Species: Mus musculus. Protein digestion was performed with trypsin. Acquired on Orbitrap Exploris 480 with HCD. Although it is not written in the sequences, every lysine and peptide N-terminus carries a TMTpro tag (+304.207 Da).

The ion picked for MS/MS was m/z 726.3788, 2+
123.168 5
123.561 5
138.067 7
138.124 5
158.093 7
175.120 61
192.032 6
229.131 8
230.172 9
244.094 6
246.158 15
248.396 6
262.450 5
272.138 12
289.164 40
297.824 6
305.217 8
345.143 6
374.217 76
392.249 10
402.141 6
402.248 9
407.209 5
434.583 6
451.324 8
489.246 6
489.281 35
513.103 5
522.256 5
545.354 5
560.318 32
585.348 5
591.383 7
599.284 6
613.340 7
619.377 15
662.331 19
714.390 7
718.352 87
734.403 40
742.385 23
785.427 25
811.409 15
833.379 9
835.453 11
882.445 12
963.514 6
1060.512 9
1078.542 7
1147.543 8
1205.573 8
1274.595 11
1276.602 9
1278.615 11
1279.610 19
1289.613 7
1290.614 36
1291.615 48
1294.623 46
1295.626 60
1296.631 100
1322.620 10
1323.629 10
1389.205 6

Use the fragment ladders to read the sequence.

Precursor m/z 726.3788 at 2+ works out to 1450.743 Da neutral mass.

From a start of water plus a proton (19.018), the y ions read from the C-terminal end:
y1 175.120: +156.102 = R
y2 246.158: +71.038 = A
y3 374.217: +128.059 = Q
y4 489.246: +115.029 = D
y6 718.352: +229.106 = a gap that may be Q + T (this step gives no order)
y7 833.379: +115.027 = D
y9 1060.512: +227.133 = a gap that may be A + R, or L/I + N, or Q + V (this step gives no order)
What is left from the last y ion to MH+: 391.24 = S with the terminal +304.21

Start at 1.007 (a proton) and follow the b series from the N-terminus:
b1 392.249: +391.242 = S with the terminal +304.21
b3 619.377: +227.128 = a gap that may be A + R, or L/I + N, or Q + V (this step gives no order)
b4 734.403: +115.026 = D
b5 835.453: +101.050 = T
b6 963.514: +128.061 = Q
b7 1078.542: +115.028 = D
Last b -> MH+ - H2O (whole peptide): 355.20 = a gap, left open

Result: S<227.128>DTQDQAR, incomplete where a mass is shown.

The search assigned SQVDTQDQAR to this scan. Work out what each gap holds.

227.128: QV, 227.127 by calculation
The whole peptide comes to 1450.734 Da, against 1450.743 measured.

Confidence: 0.99
Explained peaks: 158.093 [y1-NH3], 175.120 [y1], 229.131 [y2-NH3], 246.158 [y2], 305.217 [cleaved tag], 345.143 [int(DTQ)], 374.217 [y3], 392.249 [b1], 489.246 [y4], 591.383 [a3], 619.377 [b3], 718.352 [y6], 734.403 [b4], 833.379 [y7], 835.453 [b5], 963.514 [b6], 1060.512 [y9], 1078.542 [b7]